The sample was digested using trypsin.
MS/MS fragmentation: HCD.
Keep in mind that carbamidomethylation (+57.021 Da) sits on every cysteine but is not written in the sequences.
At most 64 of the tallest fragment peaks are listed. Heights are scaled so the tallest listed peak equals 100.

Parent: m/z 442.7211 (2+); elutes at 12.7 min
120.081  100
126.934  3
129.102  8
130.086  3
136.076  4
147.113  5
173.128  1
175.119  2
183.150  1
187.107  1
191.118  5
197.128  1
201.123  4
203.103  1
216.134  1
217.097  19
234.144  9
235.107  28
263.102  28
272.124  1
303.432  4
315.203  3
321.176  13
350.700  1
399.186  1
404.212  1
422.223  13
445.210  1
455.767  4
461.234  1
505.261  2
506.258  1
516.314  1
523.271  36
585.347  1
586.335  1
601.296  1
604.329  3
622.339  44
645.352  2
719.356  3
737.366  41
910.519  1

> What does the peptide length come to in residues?
The peptide has 8 residues.

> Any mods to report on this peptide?
Modifications to report: none.

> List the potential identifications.
FDVTTSSK
Confidence: 0.99

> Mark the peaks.
imm(F) = 120.081; y1-H2O = 129.102; y1-NH3 = 130.086; y1 = 147.113; internal-VT-CO = 173.128; internal-VT = 201.123; y4-NH3++ = 203.103; y2-H2O = 216.134; y2 = 234.144; a2 = 235.107; b2 = 263.102; y3 = 321.176; y4-H2O = 404.212; y4 = 422.223; b4-H2O = 445.210; y5-H2O = 505.261; y5 = 523.271; y6-H2O = 604.329; y6 = 622.339; y7-H2O = 719.356; y7 = 737.366